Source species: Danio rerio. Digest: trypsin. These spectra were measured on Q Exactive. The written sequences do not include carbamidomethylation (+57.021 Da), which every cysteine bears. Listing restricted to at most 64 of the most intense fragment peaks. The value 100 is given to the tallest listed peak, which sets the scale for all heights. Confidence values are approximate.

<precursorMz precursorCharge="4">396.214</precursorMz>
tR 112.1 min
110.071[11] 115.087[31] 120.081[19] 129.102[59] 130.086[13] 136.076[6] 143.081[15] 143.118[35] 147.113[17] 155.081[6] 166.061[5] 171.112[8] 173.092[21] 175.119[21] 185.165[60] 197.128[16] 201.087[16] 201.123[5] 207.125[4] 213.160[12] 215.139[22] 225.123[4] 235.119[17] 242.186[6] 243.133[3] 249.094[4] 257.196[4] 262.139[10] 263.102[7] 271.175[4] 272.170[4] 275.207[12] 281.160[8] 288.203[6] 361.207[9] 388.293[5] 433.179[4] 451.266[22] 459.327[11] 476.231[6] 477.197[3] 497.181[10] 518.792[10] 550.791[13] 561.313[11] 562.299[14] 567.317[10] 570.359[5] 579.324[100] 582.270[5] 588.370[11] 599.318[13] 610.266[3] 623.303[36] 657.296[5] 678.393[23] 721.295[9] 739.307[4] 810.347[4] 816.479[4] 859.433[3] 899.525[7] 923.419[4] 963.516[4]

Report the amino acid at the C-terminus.
Lysine (K).

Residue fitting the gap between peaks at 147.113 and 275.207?
Delta = 128.094; match: lysine (K) (residue mass 128.095).

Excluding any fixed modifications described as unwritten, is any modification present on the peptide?
Yes, the peptide carries oxidation on M7.

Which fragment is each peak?
m/z 129.102: y1-H2O
m/z 115.087: a2
m/z 147.113: y1
m/z 143.081: b2
m/z 550.791: y9²⁺
m/z 599.318: y10²⁺
m/z 130.086: y1-NH3
m/z 275.207: y2
m/z 588.370: y5
m/z 110.071: imm H
m/z 459.327: y4
m/z 518.792: y9-CH4SO²⁺
m/z 567.317: y10-CH4SO²⁺
m/z 570.359: y5-H2O
m/z 388.293: y3
m/z 963.516: y8
m/z 816.479: y7
m/z 257.196: y2-H2O

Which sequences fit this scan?
* AAELPHM(ox)DIEALKK: 0.99

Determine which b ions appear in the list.
b2.

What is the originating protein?
Large ribosomal subunit protein uL1 (rpl10a, Q6PC69), residues 78 to 91.